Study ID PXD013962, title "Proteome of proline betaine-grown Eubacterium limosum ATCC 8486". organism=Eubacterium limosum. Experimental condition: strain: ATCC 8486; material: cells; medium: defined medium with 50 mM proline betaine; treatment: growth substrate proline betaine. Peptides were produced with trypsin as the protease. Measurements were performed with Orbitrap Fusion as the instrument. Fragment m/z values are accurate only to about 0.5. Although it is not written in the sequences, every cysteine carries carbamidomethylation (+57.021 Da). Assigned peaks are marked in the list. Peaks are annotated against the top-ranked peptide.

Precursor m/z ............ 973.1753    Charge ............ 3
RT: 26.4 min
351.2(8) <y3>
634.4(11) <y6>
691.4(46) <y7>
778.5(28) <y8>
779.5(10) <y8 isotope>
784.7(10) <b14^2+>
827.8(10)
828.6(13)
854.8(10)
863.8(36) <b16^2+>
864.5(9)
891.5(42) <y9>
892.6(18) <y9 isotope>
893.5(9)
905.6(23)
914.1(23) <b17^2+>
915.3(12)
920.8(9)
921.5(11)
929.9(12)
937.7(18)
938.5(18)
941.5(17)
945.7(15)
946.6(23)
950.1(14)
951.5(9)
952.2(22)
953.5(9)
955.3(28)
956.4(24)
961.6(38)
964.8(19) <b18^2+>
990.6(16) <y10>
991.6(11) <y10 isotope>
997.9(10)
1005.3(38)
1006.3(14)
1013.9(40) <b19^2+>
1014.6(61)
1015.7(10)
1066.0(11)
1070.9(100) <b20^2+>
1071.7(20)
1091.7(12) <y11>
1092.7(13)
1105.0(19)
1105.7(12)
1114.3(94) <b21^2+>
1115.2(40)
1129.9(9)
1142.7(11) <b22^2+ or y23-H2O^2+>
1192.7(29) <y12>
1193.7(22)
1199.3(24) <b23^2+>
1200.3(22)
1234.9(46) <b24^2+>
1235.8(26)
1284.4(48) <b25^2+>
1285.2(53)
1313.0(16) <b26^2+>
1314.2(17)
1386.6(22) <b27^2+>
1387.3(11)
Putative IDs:
* YKPVQHIAQQSETGSATTVISGLAVGM[+15.9949]K, probability 99%
Modified residues: oxidation on M27; Chemical formula: C126H209N35O42S; Intensity explained: 49%; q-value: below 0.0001; Stretches of unproven order: Y1-G14, S15-A16